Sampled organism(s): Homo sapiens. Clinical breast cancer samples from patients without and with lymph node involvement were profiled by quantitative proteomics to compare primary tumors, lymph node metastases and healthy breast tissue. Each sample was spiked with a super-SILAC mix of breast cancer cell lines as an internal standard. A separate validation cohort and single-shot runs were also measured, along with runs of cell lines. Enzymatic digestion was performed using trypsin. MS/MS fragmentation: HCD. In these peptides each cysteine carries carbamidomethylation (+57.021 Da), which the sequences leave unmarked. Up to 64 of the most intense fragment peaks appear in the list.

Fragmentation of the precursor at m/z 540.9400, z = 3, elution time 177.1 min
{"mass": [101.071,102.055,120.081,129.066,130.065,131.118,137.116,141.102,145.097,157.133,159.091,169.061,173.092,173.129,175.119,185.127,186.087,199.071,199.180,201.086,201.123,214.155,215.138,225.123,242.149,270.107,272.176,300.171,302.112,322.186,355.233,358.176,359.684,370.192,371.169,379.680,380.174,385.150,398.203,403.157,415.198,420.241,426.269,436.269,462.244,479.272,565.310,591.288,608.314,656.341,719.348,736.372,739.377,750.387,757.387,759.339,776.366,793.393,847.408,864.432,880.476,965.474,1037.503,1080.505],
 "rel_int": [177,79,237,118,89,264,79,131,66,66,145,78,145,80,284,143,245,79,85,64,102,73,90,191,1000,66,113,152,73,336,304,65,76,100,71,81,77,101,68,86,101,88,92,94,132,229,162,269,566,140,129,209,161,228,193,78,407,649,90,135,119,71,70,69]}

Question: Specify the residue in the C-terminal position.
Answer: That is arginine (R).

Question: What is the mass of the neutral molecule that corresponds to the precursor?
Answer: It comes to 1619.798 Da, via (m/z − 1.00728) × 3.

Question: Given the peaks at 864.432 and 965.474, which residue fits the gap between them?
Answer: The match is threonine (T): gap 101.042, residue mass 101.048.

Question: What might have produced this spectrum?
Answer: LQLWDTAGQER[Deamidated]FR (0.99)

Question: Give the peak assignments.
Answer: Q immonium at 101.071, E immonium at 102.055, F immonium at 120.081, internal AG at 129.066, internal TA-CO at 145.097, W immonium at 159.091, internal TA at 173.092, y1 at 175.119, internal GQ at 186.087, a2 at 214.155, b2-NH3 at 225.123, b2 at 242.149, internal LW-CO at 272.176, internal LW at 300.171, internal WD at 302.112, y2 at 322.186, b3 at 355.233, y5-H2O²⁺ at 359.684, internal WDT-H2O at 385.150, internal WDT at 403.157, internal LWD at 415.198, y3-NH3 at 462.244, y3 at 479.272, y4-NH3 at 591.288, y4 at 608.314, b5 at 656.341, y5-NH3 at 719.348, y5 at 736.372, b6-H2O at 739.377, b6 at 757.387, y6-NH3 at 776.366, y6 at 793.393, y7-NH3 at 847.408, y7 at 864.432, y8 at 965.474, y9 at 1080.505

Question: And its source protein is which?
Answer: Ras-related protein Rab-39A (RAB39A, Q14964), residues 64 to 76 (shared; other genes: 18).

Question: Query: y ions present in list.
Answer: y1, y2, y3, y4, y5, y6, y7, y8 and y9.

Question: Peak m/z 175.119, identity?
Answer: The m/z 175.119 peak is y1, meaning the last residue (R), charge 1+.

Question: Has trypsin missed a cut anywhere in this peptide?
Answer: The peptide contains none.